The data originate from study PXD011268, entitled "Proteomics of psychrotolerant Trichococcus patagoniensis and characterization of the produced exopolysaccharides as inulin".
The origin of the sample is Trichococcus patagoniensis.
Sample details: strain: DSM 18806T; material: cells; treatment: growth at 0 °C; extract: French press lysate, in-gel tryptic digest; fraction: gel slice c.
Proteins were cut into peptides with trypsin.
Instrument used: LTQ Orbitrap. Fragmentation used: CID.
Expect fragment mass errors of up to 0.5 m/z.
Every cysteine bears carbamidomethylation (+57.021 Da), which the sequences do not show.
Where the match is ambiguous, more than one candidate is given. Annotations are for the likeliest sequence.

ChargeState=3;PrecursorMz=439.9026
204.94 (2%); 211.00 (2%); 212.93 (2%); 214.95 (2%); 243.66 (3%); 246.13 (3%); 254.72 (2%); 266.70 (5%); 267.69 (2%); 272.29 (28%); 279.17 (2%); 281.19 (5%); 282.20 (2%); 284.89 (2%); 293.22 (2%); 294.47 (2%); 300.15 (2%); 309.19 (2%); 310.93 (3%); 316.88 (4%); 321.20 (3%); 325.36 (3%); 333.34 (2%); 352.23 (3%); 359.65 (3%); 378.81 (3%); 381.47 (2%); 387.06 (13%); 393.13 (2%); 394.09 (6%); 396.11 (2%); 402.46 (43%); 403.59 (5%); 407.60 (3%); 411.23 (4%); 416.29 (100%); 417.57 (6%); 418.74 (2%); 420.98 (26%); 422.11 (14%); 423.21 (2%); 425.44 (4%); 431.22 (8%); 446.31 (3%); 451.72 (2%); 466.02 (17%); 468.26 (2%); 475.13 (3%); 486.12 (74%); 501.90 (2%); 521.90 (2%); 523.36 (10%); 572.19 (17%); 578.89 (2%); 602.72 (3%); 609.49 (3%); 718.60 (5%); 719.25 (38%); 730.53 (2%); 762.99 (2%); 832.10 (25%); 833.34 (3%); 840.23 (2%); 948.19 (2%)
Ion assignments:
b7^2 416.29
y4 486.12
b6 719.25
y2 272.29
b7 832.10
b8^2 466.02
b5 or b10^2 572.19
y3 387.06
y10^2 602.72
y4-H2O 468.26
b2 211.00
Leading candidate: IPDVM[+15.9949]FIVDPR [99%]
Modifications: oxidation on M5 | Chemical formula: C60H96N14O17S | Intensity explained: 58% | Backbone bonds with an ion: 6 of 10 | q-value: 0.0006 | Protein's organism: Trichococcus patagoniensis | Measured neutral mass: 1316.686 Da